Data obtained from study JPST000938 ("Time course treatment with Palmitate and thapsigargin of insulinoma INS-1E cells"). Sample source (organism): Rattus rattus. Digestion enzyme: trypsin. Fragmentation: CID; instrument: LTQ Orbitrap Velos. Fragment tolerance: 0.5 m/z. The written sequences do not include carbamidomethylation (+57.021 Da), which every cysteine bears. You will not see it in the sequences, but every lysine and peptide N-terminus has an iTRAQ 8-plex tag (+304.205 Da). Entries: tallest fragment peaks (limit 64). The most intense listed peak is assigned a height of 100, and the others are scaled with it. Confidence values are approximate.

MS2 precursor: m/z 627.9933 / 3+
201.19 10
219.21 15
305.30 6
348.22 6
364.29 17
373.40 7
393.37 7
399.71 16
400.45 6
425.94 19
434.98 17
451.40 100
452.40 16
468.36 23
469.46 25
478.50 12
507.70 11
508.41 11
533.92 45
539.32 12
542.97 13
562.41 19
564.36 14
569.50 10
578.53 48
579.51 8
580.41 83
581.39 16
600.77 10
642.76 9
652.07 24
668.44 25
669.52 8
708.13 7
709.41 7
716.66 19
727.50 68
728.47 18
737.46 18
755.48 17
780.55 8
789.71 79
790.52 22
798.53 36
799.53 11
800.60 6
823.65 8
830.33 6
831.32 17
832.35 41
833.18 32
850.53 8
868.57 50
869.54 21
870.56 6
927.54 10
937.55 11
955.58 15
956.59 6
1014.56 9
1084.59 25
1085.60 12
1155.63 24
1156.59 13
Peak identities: y3^2 at 364.29; b5-18^2 at 425.94; b5^2 at 434.98; y1 at 451.40; y1+i at 452.40; b1 at 468.36; b6-18^2 at 469.46; b6^2 at 478.50; y6^2 at 507.70; b7-18^2 at 533.92; b2 at 539.32; b7^2 at 542.97; y2-18 at 562.41; y7^2 at 564.36; b8-18^2 at 569.50; b8^2 at 578.53; y2 at 580.41; y2+i at 581.39; b9^2 at 652.07; b3 at 668.44; b3+i at 669.52; y10^2 at 708.13; y3-18 at 709.41; b10^2 at 716.66; y3 at 727.50; y3+i at 728.47; b4-18 at 737.46; b4 at 755.48; y4 at 798.53; y4+i at 799.53; b5-18 at 850.53; b5 at 868.57; b5+i at 869.54; y5 at 927.54; b6-18 at 937.55; b6 at 955.58; b6+i at 956.59; y6 at 1014.56; b7 at 1084.59; b7+i at 1085.60; b8 at 1155.63; b8+i at 1156.59
Best match: YAESLSEAM(ox)EK (prob. 99%)
Monoisotopic mass: 1880.9651 Da
Mass error: -3.7 ppm
Intensity explained: 74%
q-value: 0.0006
Protein match: Bridge-like lipid transfer protein family member 3A (Bltp3a, A0A8I5ZTR4)
Residues: 256-266
Precursor neutral mass: 1880.958 Da